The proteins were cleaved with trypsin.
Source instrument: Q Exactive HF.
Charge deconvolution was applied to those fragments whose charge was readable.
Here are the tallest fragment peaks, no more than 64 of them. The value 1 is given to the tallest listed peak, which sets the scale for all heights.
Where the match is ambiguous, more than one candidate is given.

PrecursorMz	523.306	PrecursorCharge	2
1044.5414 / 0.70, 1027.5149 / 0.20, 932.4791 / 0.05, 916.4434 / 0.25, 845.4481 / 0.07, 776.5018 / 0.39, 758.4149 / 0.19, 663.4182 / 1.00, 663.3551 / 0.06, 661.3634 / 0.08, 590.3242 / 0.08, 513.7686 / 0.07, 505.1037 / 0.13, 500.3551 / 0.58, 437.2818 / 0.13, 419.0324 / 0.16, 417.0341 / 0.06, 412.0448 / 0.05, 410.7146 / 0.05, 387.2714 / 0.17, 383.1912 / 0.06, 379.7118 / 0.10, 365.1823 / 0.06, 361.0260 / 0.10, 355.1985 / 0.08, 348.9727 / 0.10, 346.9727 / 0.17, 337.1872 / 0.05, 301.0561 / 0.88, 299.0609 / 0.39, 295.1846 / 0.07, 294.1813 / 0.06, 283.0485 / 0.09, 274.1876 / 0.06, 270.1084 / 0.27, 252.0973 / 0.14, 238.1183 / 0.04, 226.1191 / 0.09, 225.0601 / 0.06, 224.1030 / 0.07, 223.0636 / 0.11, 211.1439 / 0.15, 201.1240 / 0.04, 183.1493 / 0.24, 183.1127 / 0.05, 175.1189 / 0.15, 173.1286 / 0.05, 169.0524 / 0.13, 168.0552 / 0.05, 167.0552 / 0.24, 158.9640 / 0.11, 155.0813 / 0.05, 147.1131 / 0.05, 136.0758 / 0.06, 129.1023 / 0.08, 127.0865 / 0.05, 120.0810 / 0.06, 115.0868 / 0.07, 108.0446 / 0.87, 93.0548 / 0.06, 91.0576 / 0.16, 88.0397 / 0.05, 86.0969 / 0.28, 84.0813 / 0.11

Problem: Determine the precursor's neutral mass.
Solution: 1044.597 Da, found by subtracting 1.00728 from the m/z and multiplying the difference by 2.

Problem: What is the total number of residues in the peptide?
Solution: It contains 9 residues.

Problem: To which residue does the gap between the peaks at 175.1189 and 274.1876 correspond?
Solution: The separation is 99.0687, consistent with valine (V) at residue mass 99.0684.

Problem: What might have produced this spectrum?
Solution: DGPLYLLVR
Chance of being right: 0.99
Alternative assignments: none close

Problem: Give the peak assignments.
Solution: [(86.0969, "imm L/I"), (88.0397, "a(1)"), (136.0758, "imm Y"), (175.1189, "y(1)"), (252.0973, "b(3)-H2O"), (270.1084, "b(3)"), (274.1876, "y(2)"), (355.1985, "a(4)"), (365.1823, "b(4)-H2O"), (383.1912, "b(4)"), (387.2714, "y(3)"), (437.2818, "y(7)++"), (500.3551, "y(4)"), (663.4182, "y(5)"), (776.5018, "y(6)")]

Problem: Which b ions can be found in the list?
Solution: b3 and b4.